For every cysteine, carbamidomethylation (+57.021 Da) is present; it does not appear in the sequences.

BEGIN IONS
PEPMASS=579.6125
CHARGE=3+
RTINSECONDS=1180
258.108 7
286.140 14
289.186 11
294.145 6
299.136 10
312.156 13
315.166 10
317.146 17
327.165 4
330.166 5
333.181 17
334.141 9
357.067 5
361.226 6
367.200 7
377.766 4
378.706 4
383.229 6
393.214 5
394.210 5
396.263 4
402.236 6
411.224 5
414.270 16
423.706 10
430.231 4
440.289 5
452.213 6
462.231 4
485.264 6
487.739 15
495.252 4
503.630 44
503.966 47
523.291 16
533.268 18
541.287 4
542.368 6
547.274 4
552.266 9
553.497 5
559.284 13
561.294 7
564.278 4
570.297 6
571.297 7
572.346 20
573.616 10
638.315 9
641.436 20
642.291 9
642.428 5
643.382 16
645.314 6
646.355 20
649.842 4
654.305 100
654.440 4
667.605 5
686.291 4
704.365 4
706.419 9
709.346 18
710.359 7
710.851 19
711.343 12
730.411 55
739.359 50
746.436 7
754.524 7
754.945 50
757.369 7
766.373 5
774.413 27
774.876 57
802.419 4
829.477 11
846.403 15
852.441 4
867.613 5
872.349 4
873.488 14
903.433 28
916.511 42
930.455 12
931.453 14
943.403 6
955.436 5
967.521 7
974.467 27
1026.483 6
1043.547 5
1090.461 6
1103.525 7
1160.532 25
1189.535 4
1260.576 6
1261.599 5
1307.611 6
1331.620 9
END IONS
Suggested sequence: STAGLFGEAGHADYAAAK
Probability correct: 0.99
Alternative assignments: none
PTMs: none; Error: -0.5 ppm; Share of listed intensity explained: 40%; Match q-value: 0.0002; From protein: NAD dependent epimerase/dehydratase family protein (MXAN_4370, Q1D480); Observed mass: 1735.816 Da; Peptide ends: one end was not made by the enzyme; Order not shown by the fragments: S1-T2, Y14-A15, A16-K18
Peak identities:
* 654.31 = y13(2+)
* 774.88 = y16(2+)
* 739.36 = y15(2+)
* 903.43 = y9
* 974.47 = y10
* 1160.53 = y12
* 710.85 = y14(2+)
* 709.35 = y7
* 317.15 = b4
* 523.29 = y5
* 846.40 = y8
* 487.74 = y10(2+)
* 559.28 = b6-H2O
* 289.19 = y3
* 423.71 = y8(2+)
* 299.14 = b4-H2O
* 573.62 = precursor-H2O(3+)
* 334.14 = internal-FGE
* 552.27 = y11(2+)
* 638.32 = y6
* 258.11 = internal-GEA
* 1103.53 = y11
* 452.21 = y9(2+)
* 1307.61 = y13
* 402.24 = a5
* 766.37 = y16-NH3(2+)
* 430.23 = b5

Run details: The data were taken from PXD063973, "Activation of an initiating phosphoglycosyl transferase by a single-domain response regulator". The sample was sourced from Myxococcus xanthus DK 1622. Experimental condition: strain: DK1622 background; material: cells. Protease: trypsin. The spectra come from Orbitrap Exploris 480, and fragmentation was by HCD.